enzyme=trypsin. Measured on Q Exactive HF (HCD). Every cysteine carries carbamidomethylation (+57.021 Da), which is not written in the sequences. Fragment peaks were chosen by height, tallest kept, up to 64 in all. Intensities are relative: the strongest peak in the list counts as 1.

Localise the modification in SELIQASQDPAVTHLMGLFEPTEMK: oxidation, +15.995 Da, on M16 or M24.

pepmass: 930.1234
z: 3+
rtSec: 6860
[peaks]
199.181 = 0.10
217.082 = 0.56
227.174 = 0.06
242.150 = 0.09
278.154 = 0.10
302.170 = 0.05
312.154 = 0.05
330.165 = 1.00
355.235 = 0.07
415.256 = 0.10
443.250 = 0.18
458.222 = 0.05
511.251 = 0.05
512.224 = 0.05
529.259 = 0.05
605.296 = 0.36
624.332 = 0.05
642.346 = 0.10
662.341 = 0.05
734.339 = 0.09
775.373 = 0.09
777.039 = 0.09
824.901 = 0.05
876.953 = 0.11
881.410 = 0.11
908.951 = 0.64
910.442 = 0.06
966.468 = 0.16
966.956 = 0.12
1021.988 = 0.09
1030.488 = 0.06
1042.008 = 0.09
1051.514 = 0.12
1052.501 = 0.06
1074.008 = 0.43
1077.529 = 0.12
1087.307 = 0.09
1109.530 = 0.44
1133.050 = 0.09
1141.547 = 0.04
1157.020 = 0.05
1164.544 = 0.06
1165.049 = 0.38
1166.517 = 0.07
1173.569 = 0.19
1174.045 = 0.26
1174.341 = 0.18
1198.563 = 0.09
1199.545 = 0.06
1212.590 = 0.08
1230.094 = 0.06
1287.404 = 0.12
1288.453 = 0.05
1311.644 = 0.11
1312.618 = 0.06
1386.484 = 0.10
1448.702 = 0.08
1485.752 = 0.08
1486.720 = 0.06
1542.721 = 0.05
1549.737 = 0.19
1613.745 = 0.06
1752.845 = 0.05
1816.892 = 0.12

The modification is placed on M16, which gives SELIQASQDPAVTHLM(ox)GLFEPTEMK. With the modification on M16 there is a fit to y2 at 278.154, y5 at 605.296 and y6 at 734.339; with it on M24 there is not.

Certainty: high, 99%
Peak labels: LI-CO internal (199.181), b2 (217.082), LI internal (227.174), IQ internal (242.150), y2 (278.154), a3 (302.170), b3-H2O (312.154), b3 (330.165), LIQ internal (355.235), a4 (415.256), b4 (443.250), y5 (605.296), b6-H2O (624.332), b6 (642.346), y6 (734.339), y13^2+ (775.373), y14^2+ (824.901), y16-CH4SO^2+ (876.953), y7 (881.410), y16^2+ (908.951), y17^2+ (966.468), y18-NH3^2+ (1021.988), y18^2+ (1030.488), y19-CH4SO^2+ (1042.008), y9 (1051.514), b10-NH3 (1052.501), y19^2+ (1074.008), y20-CH4SO^2+ (1077.529), y20^2+ (1109.530), y21-H2O^2+ (1164.544), y21-NH3^2+ (1165.049), y21^2+ (1173.569), y10 (1198.563), y22^2+ (1230.094), y11 (1311.644), b24-H2O^2+ (1312.618), y12 (1448.702), y13 (1549.737), y16 (1816.892)